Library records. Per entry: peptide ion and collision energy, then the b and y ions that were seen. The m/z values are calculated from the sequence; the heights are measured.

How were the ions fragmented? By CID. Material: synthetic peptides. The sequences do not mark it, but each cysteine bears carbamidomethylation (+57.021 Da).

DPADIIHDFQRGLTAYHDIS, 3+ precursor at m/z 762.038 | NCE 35
MZ=1090.032|INT=10 [b(19)++]
MZ=1036.513|INT=30 [y(18)++]
MZ=1033.490|INT=60 [b(18)++]
MZ=1000.995|INT=80 [y(17)++]
MZ=976.473|INT=50 [y(9)]
MZ=975.977|INT=30 [b(17)++]
MZ=943.481|INT=50 [y(16)++]
MZ=907.447|INT=80 [b(16)++]
MZ=886.939|INT=100 [y(15)++]
MZ=877.405|INT=40 [b(8)]
MZ=830.397|INT=90 [y(14)++]
MZ=825.915|INT=30 [b(15)++]
MZ=806.368|INT=10 [y(7)]
MZ=790.397|INT=20 [b(14)++]
MZ=739.873|INT=40 [b(13)++]
MZ=705.320|INT=70 [y(6)]
MZ=704.354|INT=50 [y(12)++]
MZ=683.331|INT=100 [b(12)++]
MZ=654.820|INT=20 [b(11)++]
MZ=634.283|INT=20 [y(5)]
MZ=630.820|INT=10 [y(11)++]
MZ=625.319|INT=40 [b(6)]
MZ=576.770|INT=10 [b(10)++]
MZ=566.791|INT=10 [y(10)++]
MZ=512.235|INT=40 [b(5)]
MZ=471.220|INT=10 [y(4)]
MZ=399.151|INT=30 [b(4)]
MZ=284.124|INT=20 [b(3)]

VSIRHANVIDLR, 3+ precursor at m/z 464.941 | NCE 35
MZ=729.425|INT=2 [y(6)]
MZ=664.389|INT=2 [b(6)]
MZ=647.373|INT=9 [y(11)++]
MZ=615.382|INT=4 [y(5)]
MZ=603.857|INT=7 [y(10)++]
MZ=593.352|INT=4 [b(5)]
MZ=553.309|INT=100 [b(10)++]
MZ=547.315|INT=1 [y(9)++]
MZ=516.314|INT=7 [y(4)]
MZ=495.796|INT=4 [b(9)++]
MZ=456.293|INT=1 [b(4)]
MZ=439.254|INT=17 [b(8)++]
MZ=403.230|INT=5 [y(3)]
MZ=389.720|INT=13 [b(7)++]
MZ=332.698|INT=3 [b(6)++]
MZ=288.203|INT=57 [y(2)]
MZ=175.119|INT=1 [y(1)]

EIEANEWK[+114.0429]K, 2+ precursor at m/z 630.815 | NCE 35
MZ=1114.516|INT=33 [b(8)]
MZ=1018.495|INT=83 [y(7)]
MZ=889.453|INT=85 [y(6)]
MZ=872.378|INT=26 [b(7)]
MZ=818.416|INT=100 [y(5)]
MZ=704.373|INT=55 [y(4)]
MZ=686.299|INT=21 [b(6)]
MZ=575.330|INT=97 [y(3)]
MZ=566.293|INT=23 [y(8)++]
MZ=557.257|INT=15 [b(5)]
MZ=509.751|INT=93 [y(7)++]
MZ=445.230|INT=31 [y(6)++]
MZ=443.214|INT=8 [b(4)]
MZ=409.711|INT=4 [y(5)++]
MZ=389.251|INT=46 [y(2)]
MZ=372.177|INT=19 [b(3)]
MZ=352.690|INT=1 [y(4)++]
MZ=243.134|INT=19 [b(2)]

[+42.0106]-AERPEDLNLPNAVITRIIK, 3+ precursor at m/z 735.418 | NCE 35
MZ=1124.715|INT=65 [y(10)]
MZ=1080.532|INT=100 [b(9)]
MZ=1046.100|INT=2 [y(18)++]
MZ=1029.571|INT=43 [b(18)++]
MZ=1027.662|INT=20 [y(9)]
MZ=981.578|INT=4 [y(17)++]
MZ=973.029|INT=39 [b(17)++]
MZ=967.448|INT=76 [b(8)]
MZ=916.487|INT=9 [b(16)++]
MZ=913.619|INT=30 [y(8)]
MZ=903.528|INT=16 [y(16)++]
MZ=853.405|INT=18 [b(7)]
MZ=842.582|INT=43 [y(7)]
MZ=838.436|INT=5 [b(15)++]
MZ=790.480|INT=4 [y(14)++]
MZ=787.912|INT=3 [b(14)++]
MZ=743.514|INT=33 [y(6)]
MZ=740.321|INT=30 [b(6)]
MZ=681.836|INT=47 [b(12)++]
MZ=676.425|INT=7 [y(12)++]
MZ=646.318|INT=8 [b(11)++]
MZ=630.430|INT=22 [y(5)]
MZ=625.294|INT=10 [b(5)]
MZ=619.403|INT=10 [y(11)++]
MZ=589.296|INT=9 [b(10)++]
MZ=562.861|INT=88 [y(10)++]
MZ=540.770|INT=23 [b(9)++]
MZ=529.382|INT=8 [y(4)]
MZ=514.335|INT=6 [y(9)++]
MZ=496.251|INT=1 [b(4)]
MZ=484.228|INT=6 [b(8)++]
MZ=457.313|INT=5 [y(8)++]
MZ=427.206|INT=4 [b(7)++]
MZ=421.795|INT=2 [y(7)++]
MZ=399.199|INT=10 [b(3)]
MZ=373.281|INT=1 [y(3)]
MZ=372.261|INT=6 [y(6)++]
MZ=370.664|INT=6 [b(6)++]
MZ=313.151|INT=2 [b(5)++]
MZ=260.197|INT=3 [y(2)]
MZ=243.098|INT=5 [b(2)]

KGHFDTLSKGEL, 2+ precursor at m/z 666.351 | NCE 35
MZ=1203.600|INT=7 [y(11)]
MZ=1146.579|INT=4 [y(10)]
MZ=1071.558|INT=3 [b(10)]
MZ=1014.537|INT=15 [b(9)]
MZ=1009.520|INT=13 [y(9)]
MZ=886.442|INT=26 [b(8)]
MZ=862.452|INT=11 [y(8)]
MZ=799.410|INT=25 [b(7)]
MZ=747.425|INT=16 [y(7)]
MZ=686.326|INT=3 [b(6)]
MZ=646.377|INT=4 [y(6)]
MZ=602.304|INT=14 [y(11)++]
MZ=600.804|INT=100 [b(11)++]
MZ=585.278|INT=23 [b(5)]
MZ=573.793|INT=20 [y(10)++]
MZ=536.283|INT=16 [b(10)++]
MZ=533.293|INT=12 [y(5)]
MZ=507.772|INT=17 [b(9)++]
MZ=470.251|INT=6 [b(4)]
MZ=446.261|INT=8 [y(4)]
MZ=443.725|INT=2 [b(8)++]
MZ=400.208|INT=2 [b(7)++]
MZ=323.183|INT=4 [b(3)]

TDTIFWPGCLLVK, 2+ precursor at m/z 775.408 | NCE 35
MZ=1403.703|INT=7 [b(12)]
MZ=1304.634|INT=4 [b(11)]
MZ=1232.686|INT=3 [y(10)]
MZ=1191.550|INT=2 [b(10)]
MZ=1119.602|INT=45 [y(9)]
MZ=1078.466|INT=2 [b(9)]
MZ=972.534|INT=64 [y(8)]
MZ=861.414|INT=3 [b(7)]
MZ=786.454|INT=100 [y(7)]
MZ=764.361|INT=37 [b(6)]
MZ=724.884|INT=2 [y(12)++]
MZ=689.401|INT=4 [y(6)]
MZ=667.370|INT=3 [y(11)++]
MZ=632.380|INT=1 [y(5)]
MZ=578.282|INT=16 [b(5)]
MZ=560.305|INT=14 [y(9)++]
MZ=472.349|INT=2 [y(4)]
MZ=431.214|INT=6 [b(4)]
MZ=359.265|INT=2 [y(3)]
MZ=318.130|INT=3 [b(3)]
MZ=246.181|INT=1 [y(2)]

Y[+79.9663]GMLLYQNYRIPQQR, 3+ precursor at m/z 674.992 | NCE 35
MZ=949.389|INT=2 [b(7)]
MZ=890.470|INT=12 [y(14)++]
MZ=861.959|INT=8 [y(13)++]
MZ=821.330|INT=7 [b(6)]
MZ=797.474|INT=36 [y(6)]
MZ=796.439|INT=28 [y(12)++]
MZ=748.344|INT=6 [b(11)++]
MZ=739.897|INT=100 [y(11)++]
MZ=691.802|INT=2 [b(10)++]
MZ=683.355|INT=83 [y(10)++]
MZ=658.267|INT=25 [b(5)]
MZ=641.373|INT=3 [y(5)]
MZ=601.823|INT=30 [y(9)++]
MZ=545.183|INT=16 [b(4)]
MZ=537.794|INT=13 [y(8)++]
MZ=528.289|INT=9 [y(4)]
MZ=480.772|INT=5 [y(7)++]
MZ=432.099|INT=19 [b(3)]
MZ=431.236|INT=2 [y(3)]
MZ=399.241|INT=2 [y(6)++]
MZ=301.058|INT=8 [b(2)]

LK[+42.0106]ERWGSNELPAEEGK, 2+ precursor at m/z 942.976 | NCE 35
MZ=1738.839|INT=2 [b(15)]
MZ=1681.818|INT=11 [b(14)]
MZ=1601.755|INT=1 [y(14)]
MZ=1552.775|INT=13 [b(13)]
MZ=1423.733|INT=7 [b(12)]
MZ=1352.696|INT=2 [b(11)]
MZ=1316.612|INT=3 [y(12)]
MZ=1255.643|INT=100 [b(10)]
MZ=1142.559|INT=32 [b(9)]
MZ=1130.532|INT=4 [y(11)]
MZ=1073.511|INT=2 [y(10)]
MZ=1013.516|INT=4 [b(8)]
MZ=986.479|INT=3 [y(9)]
MZ=899.473|INT=7 [b(7)]
MZ=886.434|INT=3 [y(15)++]
MZ=872.436|INT=3 [y(8)]
MZ=869.923|INT=3 [b(15)++]
MZ=841.413|INT=2 [b(14)++]
MZ=812.441|INT=3 [b(6)]
MZ=801.381|INT=4 [y(14)++]
MZ=776.891|INT=2 [b(13)++]
MZ=755.420|INT=4 [b(5)]
MZ=743.393|INT=15 [y(7)]
MZ=736.860|INT=6 [y(13)++]
MZ=712.370|INT=1 [b(12)++]
MZ=630.309|INT=67 [y(6)]
MZ=571.783|INT=3 [b(9)++]
MZ=569.341|INT=4 [b(4)]
MZ=533.257|INT=4 [y(5)]
MZ=462.219|INT=5 [y(4)]
MZ=413.239|INT=1 [b(3)]
MZ=333.177|INT=4 [y(3)]

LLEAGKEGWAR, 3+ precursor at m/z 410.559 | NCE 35
MZ=558.793|INT=10 [y(10)++]
MZ=502.251|INT=100 [y(9)++]
MZ=437.730|INT=12 [y(8)++]
MZ=402.212|INT=4 [y(7)++]
MZ=356.218|INT=2 [b(3)]
MZ=227.175|INT=13 [b(2)]

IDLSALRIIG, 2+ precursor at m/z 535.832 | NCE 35
MZ=957.573|INT=3 [y(9)]
MZ=882.541|INT=63 [b(8)]
MZ=842.546|INT=15 [y(8)]
MZ=769.457|INT=13 [b(7)]
MZ=729.462|INT=22 [y(7)]
MZ=642.430|INT=13 [y(6)]
MZ=613.356|INT=6 [b(6)]
MZ=571.393|INT=19 [y(5)]
MZ=500.271|INT=11 [b(5)]
MZ=498.316|INT=100 [b(9)++]
MZ=479.290|INT=2 [y(9)++]
MZ=458.309|INT=14 [y(4)]
MZ=441.774|INT=33 [b(8)++]
MZ=429.234|INT=5 [b(4)]
MZ=421.777|INT=10 [y(8)++]
MZ=385.232|INT=8 [b(7)++]
MZ=342.202|INT=5 [b(3)]
MZ=302.207|INT=2 [y(3)]
MZ=229.118|INT=6 [b(2)]
MZ=189.123|INT=5 [y(2)]

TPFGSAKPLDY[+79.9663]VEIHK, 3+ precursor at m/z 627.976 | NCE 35
MZ=1598.750|INT=2 [b(14)]
MZ=1193.560|INT=10 [y(9)]
MZ=983.423|INT=6 [y(7)]
MZ=899.499|INT=2 [b(9)]
MZ=890.937|INT=5 [y(15)++]
MZ=868.396|INT=27 [y(6)]
MZ=842.411|INT=100 [y(14)++]
MZ=799.879|INT=2 [b(14)++]
MZ=786.414|INT=2 [b(8)]
MZ=768.877|INT=49 [y(13)++]
MZ=743.337|INT=17 [b(13)++]
MZ=740.366|INT=23 [y(12)++]
MZ=696.850|INT=10 [y(11)++]
MZ=689.362|INT=7 [b(7)]
MZ=678.815|INT=3 [b(12)++]
MZ=661.331|INT=5 [y(10)++]
MZ=597.284|INT=26 [y(9)++]
MZ=561.267|INT=7 [b(6)]
MZ=526.298|INT=6 [y(4)]
MZ=507.766|INT=8 [b(10)++]
MZ=492.215|INT=3 [y(7)++]
MZ=490.230|INT=4 [b(5)]
MZ=450.253|INT=6 [b(9)++]
MZ=434.702|INT=2 [y(6)++]
MZ=403.198|INT=3 [b(4)]
MZ=397.256|INT=8 [y(3)]
MZ=346.176|INT=8 [b(3)]
MZ=345.184|INT=2 [b(7)++]
MZ=284.172|INT=5 [y(2)]
MZ=199.108|INT=4 [b(2)]